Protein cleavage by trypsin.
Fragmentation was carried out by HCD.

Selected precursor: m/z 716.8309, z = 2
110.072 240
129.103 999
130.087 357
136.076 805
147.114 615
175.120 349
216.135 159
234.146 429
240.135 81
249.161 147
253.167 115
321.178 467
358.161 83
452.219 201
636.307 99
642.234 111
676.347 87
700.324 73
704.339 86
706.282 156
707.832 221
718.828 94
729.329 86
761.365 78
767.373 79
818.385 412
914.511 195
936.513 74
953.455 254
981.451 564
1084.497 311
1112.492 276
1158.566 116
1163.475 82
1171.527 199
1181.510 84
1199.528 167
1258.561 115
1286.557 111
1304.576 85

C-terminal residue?
Residue: lysine (K).

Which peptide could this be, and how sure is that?
LRDTSMGGYMSSK - very strong, 99%

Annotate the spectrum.
y1-H2O = 129.103; y1-NH3 = 130.087; imm. Y = 136.076; y1 = 147.114; y2-H2O = 216.135; y2 = 234.146; b2-NH3 = 253.167; y3 = 321.178; y4 = 452.219; a6 = 676.347; b6 = 704.339; parent-H2O++ = 707.832; y7 = 729.329; b7 = 761.365; b8 = 818.385; a9 = 953.455; b9 = 981.451; a10 = 1084.497; b10 = 1112.492; y11 = 1163.475; a11 = 1171.527; b11-H2O = 1181.510; b11 = 1199.528; a12 = 1258.561; b12 = 1286.557

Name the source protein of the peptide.
Heat shock protein 90 (LOC100125696, F4Y594), residues 592 to 604; number of other genes with the same peptide: 6.

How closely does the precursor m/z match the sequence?
The mass error is -1.0 ppm, as the calculated m/z is 716.8316.